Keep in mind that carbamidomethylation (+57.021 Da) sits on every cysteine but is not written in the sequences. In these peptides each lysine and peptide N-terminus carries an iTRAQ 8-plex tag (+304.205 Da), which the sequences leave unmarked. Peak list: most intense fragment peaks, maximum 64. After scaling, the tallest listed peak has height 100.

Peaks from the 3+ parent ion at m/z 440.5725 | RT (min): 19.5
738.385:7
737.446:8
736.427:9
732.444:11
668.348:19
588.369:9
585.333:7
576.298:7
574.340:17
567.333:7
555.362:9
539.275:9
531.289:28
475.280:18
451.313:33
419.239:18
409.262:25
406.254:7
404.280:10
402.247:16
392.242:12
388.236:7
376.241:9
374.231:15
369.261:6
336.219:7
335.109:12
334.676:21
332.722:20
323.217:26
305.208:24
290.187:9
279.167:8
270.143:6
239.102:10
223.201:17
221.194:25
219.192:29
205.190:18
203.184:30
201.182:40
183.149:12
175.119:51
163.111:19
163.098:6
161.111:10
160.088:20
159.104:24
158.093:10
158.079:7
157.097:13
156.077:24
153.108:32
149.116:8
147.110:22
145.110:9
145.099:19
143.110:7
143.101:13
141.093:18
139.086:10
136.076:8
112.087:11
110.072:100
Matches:
  SM(+15.99)IHELNR	99%
Monoisotopic mass: 1318.6970 Da
Precursor mass error: -1.0 ppm
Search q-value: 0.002
Precursor neutral mass: 1318.696 Da
Stretches of unproven order: L6-N7
Peak labels: 110.072 (immonium H), 175.119 (y1), 531.289 (y4), 334.676 (y5²⁺), 668.348 (y5), 475.280 (b2-CH4SO), 419.239 (p-CH4SO³⁺), 402.247 (y3), 392.242 (b1), 112.087 (immonium R-NH3), 158.093 (y1-NH3), 539.275 (b2), 588.369 (b3-CH4SO)

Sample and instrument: The material is from Penaeus vannamei. Sample conditions: material: hepatopancreas; treatment: white spot syndrome virus infection; time: 12 h post infection. Cleaved with trypsin. Mass spectrometer: Q Exactive HF.